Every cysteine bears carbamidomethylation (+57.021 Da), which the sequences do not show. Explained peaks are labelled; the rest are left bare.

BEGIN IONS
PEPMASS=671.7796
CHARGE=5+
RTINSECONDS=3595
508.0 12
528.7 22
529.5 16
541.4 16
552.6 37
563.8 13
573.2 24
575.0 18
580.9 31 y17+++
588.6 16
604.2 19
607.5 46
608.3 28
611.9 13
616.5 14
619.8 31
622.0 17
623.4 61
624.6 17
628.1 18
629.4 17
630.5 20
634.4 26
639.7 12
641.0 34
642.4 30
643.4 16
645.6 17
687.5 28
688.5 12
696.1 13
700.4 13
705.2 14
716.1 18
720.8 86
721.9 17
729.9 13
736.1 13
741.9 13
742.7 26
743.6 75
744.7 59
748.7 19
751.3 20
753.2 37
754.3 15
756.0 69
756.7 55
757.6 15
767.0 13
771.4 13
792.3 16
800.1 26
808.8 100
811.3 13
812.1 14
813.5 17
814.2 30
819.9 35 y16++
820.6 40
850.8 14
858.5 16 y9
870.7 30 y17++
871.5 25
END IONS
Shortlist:
* DESRRKWGGGIMGGKTQALLAKRAKAAAATVR (90%)
Chemical formula: C143H248N50O41S; Theoretical neutral mass: 3353.8579 Da; Matched intensity: 7%; Taxon: Schizosaccharomyces pombe; Residues the ladder does not order: D1-K15, Q17-R23, A24-R32

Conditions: Organism: Schizosaccharomyces pombe OY26. Conditions of this sample: strain: oy26; material: whole cell lysate; extract: in-gel digest with AspN. Proteins were cut into peptides with Asp-N. Spectra from LTQ Orbitrap Elite, fragmentation method CID. Expect fragment mass errors of up to 0.5 m/z.